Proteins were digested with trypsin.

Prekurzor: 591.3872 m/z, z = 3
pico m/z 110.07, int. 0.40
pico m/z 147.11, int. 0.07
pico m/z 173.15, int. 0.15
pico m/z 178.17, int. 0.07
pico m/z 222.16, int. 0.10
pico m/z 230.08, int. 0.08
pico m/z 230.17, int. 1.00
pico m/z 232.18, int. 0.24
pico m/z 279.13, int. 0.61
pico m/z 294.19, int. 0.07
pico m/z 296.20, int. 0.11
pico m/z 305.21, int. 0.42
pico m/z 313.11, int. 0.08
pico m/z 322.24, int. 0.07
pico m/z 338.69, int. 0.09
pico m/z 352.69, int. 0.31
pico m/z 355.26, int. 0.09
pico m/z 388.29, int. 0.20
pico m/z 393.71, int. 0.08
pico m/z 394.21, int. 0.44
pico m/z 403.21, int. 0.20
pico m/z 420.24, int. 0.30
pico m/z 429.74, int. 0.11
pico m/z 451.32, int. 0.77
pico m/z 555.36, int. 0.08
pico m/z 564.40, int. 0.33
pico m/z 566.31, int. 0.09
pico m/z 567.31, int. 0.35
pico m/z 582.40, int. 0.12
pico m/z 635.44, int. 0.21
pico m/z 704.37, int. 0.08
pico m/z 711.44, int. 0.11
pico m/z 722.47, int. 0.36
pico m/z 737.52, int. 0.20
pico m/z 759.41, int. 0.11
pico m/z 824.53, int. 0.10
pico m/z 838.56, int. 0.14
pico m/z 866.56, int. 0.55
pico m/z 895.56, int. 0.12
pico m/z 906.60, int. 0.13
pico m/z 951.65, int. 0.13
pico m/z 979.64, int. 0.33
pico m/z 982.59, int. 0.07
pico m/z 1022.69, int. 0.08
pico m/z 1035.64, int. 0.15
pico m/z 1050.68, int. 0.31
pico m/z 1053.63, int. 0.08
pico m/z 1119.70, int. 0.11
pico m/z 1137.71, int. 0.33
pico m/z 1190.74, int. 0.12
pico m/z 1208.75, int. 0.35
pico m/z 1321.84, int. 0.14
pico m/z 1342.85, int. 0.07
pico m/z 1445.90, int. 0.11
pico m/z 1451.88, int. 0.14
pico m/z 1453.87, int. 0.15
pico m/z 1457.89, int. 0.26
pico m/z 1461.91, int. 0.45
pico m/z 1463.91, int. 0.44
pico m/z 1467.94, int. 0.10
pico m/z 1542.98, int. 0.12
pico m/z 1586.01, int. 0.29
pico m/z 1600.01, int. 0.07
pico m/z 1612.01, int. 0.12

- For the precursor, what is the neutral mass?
  First m/z − 1.00728, then × 3: 1771.140 Da.

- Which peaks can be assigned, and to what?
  {"305.21": "tag ion", "451.32": "y1", "564.40": "y2", "635.44": "y3", "722.47": "y4", "737.52": "b1", "838.56": "a2", "866.56": "b2", "906.60": "y6", "951.65": "a3", "979.64": "b3", "1022.69": "a4", "1035.64": "y7", "1050.68": "b4", "1119.70": "b5-H2O", "1137.71": "b5", "1190.74": "b6-H2O", "1208.75": "b6", "1321.84": "b7"}

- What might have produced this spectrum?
  [+304.2071]-K[+304.2071]ELASALK[+304.2071] [very high]